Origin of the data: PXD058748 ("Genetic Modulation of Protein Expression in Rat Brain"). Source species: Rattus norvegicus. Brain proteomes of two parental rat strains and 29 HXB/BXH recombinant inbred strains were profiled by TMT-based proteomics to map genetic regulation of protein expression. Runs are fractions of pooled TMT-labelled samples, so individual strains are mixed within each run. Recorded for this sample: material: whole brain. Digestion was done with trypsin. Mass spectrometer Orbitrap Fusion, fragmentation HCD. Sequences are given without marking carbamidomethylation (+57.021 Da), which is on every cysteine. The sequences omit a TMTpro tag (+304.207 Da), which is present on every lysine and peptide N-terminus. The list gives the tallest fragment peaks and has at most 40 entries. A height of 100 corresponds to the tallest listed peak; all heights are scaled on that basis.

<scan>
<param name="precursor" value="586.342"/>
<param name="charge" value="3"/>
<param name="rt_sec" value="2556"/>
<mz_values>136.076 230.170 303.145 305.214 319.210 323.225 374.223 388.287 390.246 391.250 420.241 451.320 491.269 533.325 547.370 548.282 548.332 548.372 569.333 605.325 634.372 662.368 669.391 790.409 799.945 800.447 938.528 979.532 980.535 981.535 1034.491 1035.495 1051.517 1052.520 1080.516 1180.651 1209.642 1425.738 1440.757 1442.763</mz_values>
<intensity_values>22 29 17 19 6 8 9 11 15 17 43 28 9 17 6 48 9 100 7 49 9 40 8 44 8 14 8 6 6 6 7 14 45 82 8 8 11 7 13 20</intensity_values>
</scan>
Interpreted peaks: 451.320 [y1] | 548.372 [y2] | 548.332 [y6^2+] | 669.391 [y8^2+] | 420.241 [b1] | 533.325 [b2] | 662.368 [b3] | 981.535 [b5] | 491.269 [b5^2+] | 1209.642 [b7] | 605.325 [b7^2+] | 634.372 [a3] | 548.282 [internal-YRLD] | 136.076 [imm. Y] | 305.214 [tag ion]
Candidate sequences:
#1 DLEYRLDPK (very strong)
Chemical formula: C67[13C]14H131N15[15N]4O23 | Calculated mass: 1756.0016 Da | Explained intensity: 50% | Bonds covered: 6 of 8 | Protein: Unconventional myosin-Va (Myo5a, Q9QYF3) | Position in protein: 47-55 | Measured neutral mass: 1756.004 Da | Stretches of unproven order: Y4-R5, L6-D7